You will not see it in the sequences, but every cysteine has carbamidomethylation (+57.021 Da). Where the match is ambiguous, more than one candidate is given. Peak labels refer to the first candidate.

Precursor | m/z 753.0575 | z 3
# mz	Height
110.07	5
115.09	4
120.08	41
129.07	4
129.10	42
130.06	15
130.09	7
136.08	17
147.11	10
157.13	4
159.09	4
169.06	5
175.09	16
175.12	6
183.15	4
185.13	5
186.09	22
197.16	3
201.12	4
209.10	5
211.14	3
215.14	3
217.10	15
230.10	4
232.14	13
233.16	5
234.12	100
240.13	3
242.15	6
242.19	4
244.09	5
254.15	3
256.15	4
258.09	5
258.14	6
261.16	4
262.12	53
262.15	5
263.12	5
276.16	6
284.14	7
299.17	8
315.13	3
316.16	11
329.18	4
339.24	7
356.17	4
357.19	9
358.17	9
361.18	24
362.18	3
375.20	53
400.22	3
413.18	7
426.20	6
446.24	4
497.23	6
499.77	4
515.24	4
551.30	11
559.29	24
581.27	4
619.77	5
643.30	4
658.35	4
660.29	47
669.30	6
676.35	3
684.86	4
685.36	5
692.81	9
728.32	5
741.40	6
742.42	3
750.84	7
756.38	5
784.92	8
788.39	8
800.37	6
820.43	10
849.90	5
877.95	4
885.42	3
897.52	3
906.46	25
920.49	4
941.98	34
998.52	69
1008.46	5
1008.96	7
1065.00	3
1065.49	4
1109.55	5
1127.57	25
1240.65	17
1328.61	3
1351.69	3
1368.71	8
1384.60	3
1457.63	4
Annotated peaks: 234.12 is a2, 998.52 is y9, 375.20 is b3, 262.12 is b2, 660.29 is y6, 120.08 is imm. F, 941.98 is y18 2+, 906.46 is y17 2+, 1127.57 is y10, 361.18 is y3, 1240.65 is y11, 232.14 is y2, 820.43 is y15 2+, 357.19 is b3-H2O, 358.17 is b3-NH3, 1368.71 is y12, 784.92 is y14 2+, 788.39 is y7, 339.24 is int. PLK, 175.12 is y1, 741.40 is y13 2+, 242.15 is int. LQ, 1109.55 is y10-H2O, 185.13 is int. LA, 244.09 is int. AGD, 233.16 is int. FL-CO, 684.86 is y12 2+, 157.13 is int. LA-CO, 242.19 is int. LK, 201.12 is int. SL, 877.95 is y16 2+, 499.77 is y9 2+, 129.07 is int. AG, 183.15 is int. PL-CO, 446.24 is b4, 230.10 is y4-NH3 2+, 261.16 is int. FL, 329.18 is int. SLQ, 1351.69 is y12-NH3, 400.22 is int. ASLQ, 315.13 is int. AGDA, 211.14 is int. PL, 676.35 is y12-NH3 2+
Rank 1: NFLAGDASLQIEPLKPSDEGR (very high)
PTMs: none
Formula: C98H157N27O34
Monoisotopic mass: 2256.1386 Da
Mass error: +5.3 ppm
From protein: CXADR-like membrane protein (CLMP, Q9H6B4)
Location: 88-108
Protein's organism: Homo sapiens
Neutral mass: 2256.151 Da

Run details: In terms of species, the sample is from Homo sapiens. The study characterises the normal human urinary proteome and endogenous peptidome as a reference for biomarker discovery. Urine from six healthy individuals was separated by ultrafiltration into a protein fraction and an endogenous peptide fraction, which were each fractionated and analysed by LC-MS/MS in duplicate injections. How were the ions fragmented? By HCD.